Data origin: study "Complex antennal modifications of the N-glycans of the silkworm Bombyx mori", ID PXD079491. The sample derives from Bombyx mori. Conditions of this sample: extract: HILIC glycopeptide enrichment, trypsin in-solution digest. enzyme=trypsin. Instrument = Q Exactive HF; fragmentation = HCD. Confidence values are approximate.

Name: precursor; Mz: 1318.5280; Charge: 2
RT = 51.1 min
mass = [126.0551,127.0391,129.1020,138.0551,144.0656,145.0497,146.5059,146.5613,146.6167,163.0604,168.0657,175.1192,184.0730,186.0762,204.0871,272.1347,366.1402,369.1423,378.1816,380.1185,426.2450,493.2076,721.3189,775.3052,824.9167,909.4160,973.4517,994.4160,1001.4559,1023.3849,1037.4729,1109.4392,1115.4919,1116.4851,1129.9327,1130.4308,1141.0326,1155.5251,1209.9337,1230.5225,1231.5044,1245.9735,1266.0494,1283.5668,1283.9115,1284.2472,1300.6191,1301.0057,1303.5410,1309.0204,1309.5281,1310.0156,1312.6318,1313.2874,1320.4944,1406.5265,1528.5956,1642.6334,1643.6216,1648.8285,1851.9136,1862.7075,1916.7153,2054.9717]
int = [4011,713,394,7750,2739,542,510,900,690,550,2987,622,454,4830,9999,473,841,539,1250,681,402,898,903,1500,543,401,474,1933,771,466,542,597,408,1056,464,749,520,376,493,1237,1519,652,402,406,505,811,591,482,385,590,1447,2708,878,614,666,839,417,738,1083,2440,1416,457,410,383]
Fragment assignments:
378.1816  y3 +C(cam)AK
493.2076  y4 +D
721.3189  y6 +EV
994.4160  y9 +GTD
1109.4392  y10 +D
1406.5265  y12 +C(cam)H
1862.7075  y16
272.1347  b2 +RD
1001.4559  b8
1115.4919  b9 +N
1230.5225  b10 +D
1642.6334  b13 +C(cam)HD
1129.9327  b19++
1209.9337  b20++ +C(cam)
129.1020  y1-H2O
973.4517  a8
1309.5281  p-H2O++
1310.0156  p-NH3++
1130.4308  b19++ isotope
Top candidate: RDEVC(cam)NNINDC(cam)HDGTDEVDC(cam)AK
Confidence: 99%
Also possible: none found
Modified residues: carbamidomethylation on C5, carbamidomethylation on C11 and carbamidomethylation on C20; Explained intensity: 22%; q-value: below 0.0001; Measured neutral mass: 2635.041 Da